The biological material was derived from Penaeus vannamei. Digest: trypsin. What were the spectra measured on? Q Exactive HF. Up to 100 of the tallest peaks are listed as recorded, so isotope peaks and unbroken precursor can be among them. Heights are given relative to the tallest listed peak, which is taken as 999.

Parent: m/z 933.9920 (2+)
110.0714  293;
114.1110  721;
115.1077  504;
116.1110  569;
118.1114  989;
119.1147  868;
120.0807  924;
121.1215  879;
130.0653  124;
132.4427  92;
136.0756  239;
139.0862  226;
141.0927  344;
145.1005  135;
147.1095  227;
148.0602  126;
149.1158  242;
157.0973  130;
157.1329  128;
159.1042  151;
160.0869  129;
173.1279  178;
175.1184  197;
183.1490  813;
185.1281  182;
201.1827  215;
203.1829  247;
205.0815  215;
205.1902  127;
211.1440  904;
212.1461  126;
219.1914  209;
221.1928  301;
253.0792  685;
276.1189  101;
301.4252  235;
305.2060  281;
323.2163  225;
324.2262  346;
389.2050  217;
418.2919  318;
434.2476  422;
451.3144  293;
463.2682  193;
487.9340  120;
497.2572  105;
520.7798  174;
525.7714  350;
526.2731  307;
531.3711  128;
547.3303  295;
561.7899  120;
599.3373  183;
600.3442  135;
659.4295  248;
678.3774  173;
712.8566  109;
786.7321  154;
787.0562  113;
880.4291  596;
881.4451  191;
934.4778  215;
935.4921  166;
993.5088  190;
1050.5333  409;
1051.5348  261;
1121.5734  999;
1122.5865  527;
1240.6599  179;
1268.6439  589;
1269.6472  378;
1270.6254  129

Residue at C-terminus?
It is glutamate (E).

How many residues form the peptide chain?
It has 15 residues.

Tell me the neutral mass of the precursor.
1865.969 Da, obtained as 2 × (m/z − 1.00728).

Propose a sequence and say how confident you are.
(+304.21)-EIMSDLGAFPIIAGE (confident)

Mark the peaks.
148.0602: y1 | 205.0815: y2 | 276.1189: y3 | 389.2050: y4 | 599.3373: y6 | 434.2476: b1 | 547.3303: b2 | 678.3774: b3 | 880.4291: b5 | 993.5088: b6 | 1050.5333: b7 | 1121.5734: b8 | 1268.6439: b9 | 324.2262: int PII | 114.1110: tag reporter | 115.1077: tag reporter | 116.1110: tag reporter | 118.1114: tag reporter | 119.1147: tag reporter | 121.1215: tag reporter | 600.3442: y6 13C | 1051.5348: b7 13C | 1122.5865: b8 13C | 1269.6472: b9 13C

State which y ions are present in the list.
y1, y2, y3, y4 and y6.

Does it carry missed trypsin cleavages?
No.